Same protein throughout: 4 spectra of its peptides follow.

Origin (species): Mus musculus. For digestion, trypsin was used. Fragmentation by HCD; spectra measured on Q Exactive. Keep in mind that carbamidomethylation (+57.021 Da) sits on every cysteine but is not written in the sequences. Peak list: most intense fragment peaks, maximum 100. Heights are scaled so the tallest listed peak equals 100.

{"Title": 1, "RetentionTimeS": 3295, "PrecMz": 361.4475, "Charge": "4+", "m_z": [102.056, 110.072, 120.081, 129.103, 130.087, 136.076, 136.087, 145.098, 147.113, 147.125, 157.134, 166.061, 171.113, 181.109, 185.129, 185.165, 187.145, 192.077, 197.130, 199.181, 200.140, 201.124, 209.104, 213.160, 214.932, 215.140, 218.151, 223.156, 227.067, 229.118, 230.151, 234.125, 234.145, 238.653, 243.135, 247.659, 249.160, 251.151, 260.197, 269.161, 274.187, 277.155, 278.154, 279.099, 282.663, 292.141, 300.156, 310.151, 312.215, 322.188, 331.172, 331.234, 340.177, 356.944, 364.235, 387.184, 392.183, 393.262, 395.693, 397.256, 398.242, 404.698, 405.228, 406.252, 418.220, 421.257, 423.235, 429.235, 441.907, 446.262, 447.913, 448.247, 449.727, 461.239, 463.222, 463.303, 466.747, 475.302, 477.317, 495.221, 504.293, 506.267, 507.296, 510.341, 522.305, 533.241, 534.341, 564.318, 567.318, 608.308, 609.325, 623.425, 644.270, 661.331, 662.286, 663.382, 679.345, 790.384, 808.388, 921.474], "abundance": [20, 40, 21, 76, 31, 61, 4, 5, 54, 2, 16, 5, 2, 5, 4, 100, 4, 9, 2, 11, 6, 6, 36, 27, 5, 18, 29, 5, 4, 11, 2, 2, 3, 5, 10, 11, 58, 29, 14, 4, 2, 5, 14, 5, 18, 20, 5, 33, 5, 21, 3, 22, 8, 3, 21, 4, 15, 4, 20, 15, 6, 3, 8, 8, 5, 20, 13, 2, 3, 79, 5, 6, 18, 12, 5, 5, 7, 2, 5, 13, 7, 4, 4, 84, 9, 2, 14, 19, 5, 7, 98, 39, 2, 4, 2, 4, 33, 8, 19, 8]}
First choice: TAHIVLEDGTKMK
Chance of being right: 99%
Could also be: none found
Marked peaks: {"147.113": "y_1", "278.154": "y_2", "406.252": "y_3", "136.087": "y_3^3+", "507.296": "y_4", "564.318": "y_5", "282.663": "y_5^2+", "679.345": "y_6", "340.177": "y_6^2+", "808.388": "y_7", "404.698": "y_7^2+", "921.474": "y_8", "461.239": "y_8^2+", "567.318": "y_10^2+", "447.913": "y_12^3+", "310.151": "b_3", "423.235": "b_4", "522.305": "b_5", "129.103": "y_1-H2O", "130.087": "y_1-NH3", "661.331": "y_6-H2O", "331.172": "y_6-H2O^2+", "790.384": "y_7-H2O", "395.693": "y_7-H2O^2+", "292.141": "b_3-H2O", "405.228": "b_4-H2O", "504.293": "b_5-H2O", "145.098": "a_2", "356.944": "prec-H2O^4+", "322.188": "internal AHI", "421.257": "internal AHIV", "463.303": "internal HIVL", "102.056": "imm(E)", "110.072": "imm(H)", "448.247": "y_12^3+ M+1"}

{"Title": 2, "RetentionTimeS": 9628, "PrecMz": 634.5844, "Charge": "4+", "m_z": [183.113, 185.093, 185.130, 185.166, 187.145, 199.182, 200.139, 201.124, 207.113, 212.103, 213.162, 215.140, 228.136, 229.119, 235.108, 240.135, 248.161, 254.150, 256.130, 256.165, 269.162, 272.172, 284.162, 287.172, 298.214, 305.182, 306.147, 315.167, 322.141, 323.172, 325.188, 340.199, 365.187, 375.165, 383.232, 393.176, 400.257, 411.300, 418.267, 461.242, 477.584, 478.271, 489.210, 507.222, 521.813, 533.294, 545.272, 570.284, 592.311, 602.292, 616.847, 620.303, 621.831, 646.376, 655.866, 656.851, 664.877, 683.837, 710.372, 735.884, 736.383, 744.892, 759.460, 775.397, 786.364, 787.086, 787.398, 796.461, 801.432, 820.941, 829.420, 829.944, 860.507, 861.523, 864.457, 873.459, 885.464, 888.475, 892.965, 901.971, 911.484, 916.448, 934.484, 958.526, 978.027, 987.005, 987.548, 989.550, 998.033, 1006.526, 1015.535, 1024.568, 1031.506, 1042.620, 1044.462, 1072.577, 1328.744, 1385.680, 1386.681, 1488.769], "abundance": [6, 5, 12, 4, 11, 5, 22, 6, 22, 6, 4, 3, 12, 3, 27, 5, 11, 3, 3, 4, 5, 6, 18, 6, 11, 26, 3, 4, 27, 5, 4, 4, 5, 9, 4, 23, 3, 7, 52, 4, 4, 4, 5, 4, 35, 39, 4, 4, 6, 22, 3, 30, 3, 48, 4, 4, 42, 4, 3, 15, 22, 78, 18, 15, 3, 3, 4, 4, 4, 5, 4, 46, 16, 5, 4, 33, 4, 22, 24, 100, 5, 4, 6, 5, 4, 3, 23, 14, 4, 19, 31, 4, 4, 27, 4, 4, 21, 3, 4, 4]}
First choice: SAYALGGLGSGICPNKETLIDLGTK
Chance of being right: 99%
Could also be: none found
Marked peaks: {"248.161": "y_2", "305.182": "y_3", "418.267": "y_4", "533.294": "y_5", "646.376": "y_6", "759.460": "y_7", "860.507": "y_8", "989.550": "y_9", "1328.744": "y_12", "664.877": "y_12^2+", "1488.769": "y_13", "744.892": "y_13^2+", "801.432": "y_14^2+", "829.944": "y_15^2+", "873.459": "y_16^2+", "901.971": "y_17^2+", "958.526": "y_18^2+", "1015.535": "y_20^2+", "322.141": "b_3", "393.176": "b_4", "620.303": "b_7", "287.172": "y_3-H2O", "400.257": "y_4-H2O", "201.124": "y_4-NH3^2+", "655.866": "y_12-H2O^2+", "735.884": "y_13-H2O^2+", "736.383": "y_13-NH3^2+", "820.941": "y_15-H2O^2+", "864.457": "y_16-H2O^2+", "892.965": "y_17-H2O^2+", "978.027": "y_19-H2O^2+", "1006.526": "y_20-H2O^2+", "375.165": "b_4-H2O", "545.272": "b_6-H2O", "602.292": "b_7-H2O", "916.448": "b_11-H2O", "592.311": "a_7", "185.130": "internal AL", "187.145": "internal TL-CO", "207.113": "internal AY-CO", "212.103": "internal PN", "215.140": "internal TL", "228.136": "internal LGG", "229.119": "internal ID", "235.108": "internal AY", "306.147": "internal AYA", "315.167": "internal GLGS", "340.199": "internal PNK"}

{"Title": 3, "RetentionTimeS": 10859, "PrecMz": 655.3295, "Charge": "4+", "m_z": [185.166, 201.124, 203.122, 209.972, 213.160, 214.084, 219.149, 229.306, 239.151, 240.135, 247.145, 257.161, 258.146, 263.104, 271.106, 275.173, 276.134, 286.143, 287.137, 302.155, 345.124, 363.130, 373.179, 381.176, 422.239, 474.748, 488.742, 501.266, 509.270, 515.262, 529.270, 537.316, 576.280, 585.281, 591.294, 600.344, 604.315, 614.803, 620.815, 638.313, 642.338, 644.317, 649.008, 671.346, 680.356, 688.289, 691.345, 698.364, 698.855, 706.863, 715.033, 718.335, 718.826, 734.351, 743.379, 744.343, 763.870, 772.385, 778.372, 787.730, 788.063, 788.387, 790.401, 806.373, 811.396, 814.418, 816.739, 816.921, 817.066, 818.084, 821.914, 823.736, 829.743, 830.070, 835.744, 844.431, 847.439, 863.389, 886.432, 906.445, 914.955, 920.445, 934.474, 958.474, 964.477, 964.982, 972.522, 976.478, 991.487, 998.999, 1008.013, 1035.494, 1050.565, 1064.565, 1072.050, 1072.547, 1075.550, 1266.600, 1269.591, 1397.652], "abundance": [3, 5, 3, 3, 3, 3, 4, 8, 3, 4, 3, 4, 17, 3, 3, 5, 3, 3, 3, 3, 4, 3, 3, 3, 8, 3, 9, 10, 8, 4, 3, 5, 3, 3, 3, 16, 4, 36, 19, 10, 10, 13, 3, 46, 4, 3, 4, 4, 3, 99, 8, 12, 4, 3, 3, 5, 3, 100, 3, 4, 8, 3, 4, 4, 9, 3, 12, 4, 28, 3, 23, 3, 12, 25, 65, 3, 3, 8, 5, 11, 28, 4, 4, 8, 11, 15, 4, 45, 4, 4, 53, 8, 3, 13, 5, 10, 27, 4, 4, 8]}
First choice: IGSSMKSVGEVMAIGRTFEESFQK
Chance of being right: 99%
Could also be: none found
Marked peaks: {"275.173": "y_2", "422.239": "y_3", "509.270": "y_4", "638.313": "y_5", "614.803": "y_10^2+", "671.346": "y_11^2+", "706.863": "y_12^2+", "772.385": "y_13^2+", "515.262": "y_13^3+", "821.914": "y_14^2+", "886.432": "y_15^2+", "591.294": "y_15^3+", "914.955": "y_16^2+", "964.477": "y_17^2+", "1008.013": "y_18^2+", "1072.050": "y_19^2+", "715.033": "y_19^3+", "787.730": "y_21^3+", "816.739": "y_22^3+", "835.744": "y_23^3+", "258.146": "b_3", "604.315": "b_6", "691.345": "b_7", "790.401": "b_8", "847.439": "b_9", "976.478": "b_10", "488.742": "b_10^2+", "1075.550": "b_11", "257.161": "y_2-H2O", "763.870": "y_13-NH3^2+", "906.445": "y_16-NH3^2+", "998.999": "y_18-H2O^2+", "240.135": "b_3-H2O", "958.474": "b_10-H2O", "529.270": "b_11-H2O^2+", "844.431": "b_17-NH3^2+", "276.134": "internal FQ", "286.143": "internal VGE", "302.155": "internal VMA", "788.063": "y_21^3+ M+1", "817.066": "y_22^3+ M+1", "964.982": "y_17^2+ M+1", "1072.547": "y_19^2+ M+1"}

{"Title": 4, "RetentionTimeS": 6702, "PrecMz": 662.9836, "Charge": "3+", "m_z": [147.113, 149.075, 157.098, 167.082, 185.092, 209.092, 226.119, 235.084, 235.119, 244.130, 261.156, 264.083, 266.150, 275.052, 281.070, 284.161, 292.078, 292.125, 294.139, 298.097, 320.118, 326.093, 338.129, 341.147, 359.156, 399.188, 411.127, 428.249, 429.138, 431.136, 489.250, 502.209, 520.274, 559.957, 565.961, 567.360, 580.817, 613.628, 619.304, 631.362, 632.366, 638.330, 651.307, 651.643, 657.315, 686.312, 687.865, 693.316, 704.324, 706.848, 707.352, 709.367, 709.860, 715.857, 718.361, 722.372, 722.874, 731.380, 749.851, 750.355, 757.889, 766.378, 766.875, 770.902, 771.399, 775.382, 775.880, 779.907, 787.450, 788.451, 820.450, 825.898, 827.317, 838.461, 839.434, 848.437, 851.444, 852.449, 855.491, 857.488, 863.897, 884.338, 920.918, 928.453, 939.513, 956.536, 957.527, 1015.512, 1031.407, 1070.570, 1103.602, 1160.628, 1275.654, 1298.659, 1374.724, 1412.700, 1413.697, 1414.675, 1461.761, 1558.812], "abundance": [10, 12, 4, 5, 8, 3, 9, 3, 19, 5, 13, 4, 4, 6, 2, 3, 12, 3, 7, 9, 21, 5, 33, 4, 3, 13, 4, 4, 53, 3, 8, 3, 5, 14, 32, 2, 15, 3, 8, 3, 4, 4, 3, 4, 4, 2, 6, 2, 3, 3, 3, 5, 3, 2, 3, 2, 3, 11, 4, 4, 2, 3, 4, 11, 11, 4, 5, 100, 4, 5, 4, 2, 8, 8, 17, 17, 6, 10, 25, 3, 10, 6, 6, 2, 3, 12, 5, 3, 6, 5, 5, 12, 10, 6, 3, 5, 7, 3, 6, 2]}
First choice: MCHPSVDGFTPRLPMNK
Chance of being right: 99%
Could also be: none found
Marked peaks: {"147.113": "y_1", "261.156": "y_2", "489.250": "y_4", "855.491": "y_7", "428.249": "y_7^2+", "956.536": "y_8", "1103.602": "y_9", "1160.628": "y_10", "580.817": "y_10^2+", "1275.654": "y_11", "638.330": "y_11^2+", "1374.724": "y_12", "687.865": "y_12^2+", "1461.761": "y_13", "731.380": "y_13^2+", "1558.812": "y_14", "779.907": "y_14^2+", "520.274": "y_14^3+", "848.437": "y_15^2+", "565.961": "y_15^3+", "928.453": "y_16^2+", "619.304": "y_16^3+", "292.078": "b_2", "429.138": "b_3", "827.317": "b_7", "884.338": "b_8", "1031.407": "b_9", "693.316": "b_12^2+", "749.851": "b_13^2+", "863.897": "b_15^2+", "920.918": "b_16^2+", "244.130": "y_2-NH3", "838.461": "y_7-NH3", "939.513": "y_8-NH3", "722.372": "y_13-H2O^2+", "722.874": "y_13-NH3^2+", "770.902": "y_14-H2O^2+", "771.399": "y_14-NH3^2+", "839.434": "y_15-H2O^2+", "411.127": "b_3-H2O", "264.083": "a_2", "657.315": "prec-NH3^3+", "157.098": "internal PS-CO", "167.082": "internal PS-H2O", "185.092": "internal PS", "235.119": "internal HP", "266.150": "internal PSV-H2O", "284.161": "internal PSV", "298.097": "internal CH", "359.156": "internal SVDG", "399.188": "internal PSVD", "750.355": "b_13^2+ M+1"}

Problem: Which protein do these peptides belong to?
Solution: Carbamoyl-phosphate synthase [ammonia], mitochondrial (Cps1, Q8C196).

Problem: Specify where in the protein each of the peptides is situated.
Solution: TAHIVLEDGTKMK (45-57), SAYALGGLGSGICPNKETLIDLGTK (588-612), IGSSMKSVGEVMAIGRTFEESFQK (788-811), MCHPSVDGFTPRLPMNK (815-831).

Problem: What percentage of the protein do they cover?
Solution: The sequence coverage is 79 of 1500 residues, equal to 5%.